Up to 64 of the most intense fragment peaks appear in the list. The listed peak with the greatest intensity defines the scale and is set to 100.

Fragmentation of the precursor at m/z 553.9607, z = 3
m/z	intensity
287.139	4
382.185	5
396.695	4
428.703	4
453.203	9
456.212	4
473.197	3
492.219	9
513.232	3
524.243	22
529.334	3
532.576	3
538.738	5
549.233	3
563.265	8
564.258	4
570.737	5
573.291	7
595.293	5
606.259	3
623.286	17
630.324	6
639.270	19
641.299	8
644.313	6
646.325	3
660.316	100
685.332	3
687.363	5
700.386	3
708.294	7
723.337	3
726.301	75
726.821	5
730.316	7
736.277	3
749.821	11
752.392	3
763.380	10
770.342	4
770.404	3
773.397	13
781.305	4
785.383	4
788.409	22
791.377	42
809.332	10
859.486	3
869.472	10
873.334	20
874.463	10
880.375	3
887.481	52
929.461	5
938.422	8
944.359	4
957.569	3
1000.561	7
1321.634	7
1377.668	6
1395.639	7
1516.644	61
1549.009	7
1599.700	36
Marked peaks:
563.27,y5
660.32,y6 +P
773.40,y7 +I
573.29,y11^2+
788.41,b8
887.48,b9 +V
1000.56,b10 +I
770.40,b8-18
869.47,b9-18
859.49,a9
Peptide call: SKVTVDTGVIPASEEK
Match confidence: good, 90%
Lower-ranked matches: none close
Formula: C71H122N18O27; Calculated mass: 1658.8727 Da; Cleavages seen: 5 of 15; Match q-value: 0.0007; Order not fixed by the main ion series: S1-V5, D6-G8, A12-K16

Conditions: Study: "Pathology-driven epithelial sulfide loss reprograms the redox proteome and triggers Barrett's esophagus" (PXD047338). The sample was sourced from Homo sapiens. Cleavage enzyme: trypsin. These spectra were measured on timsTOF Pro 2.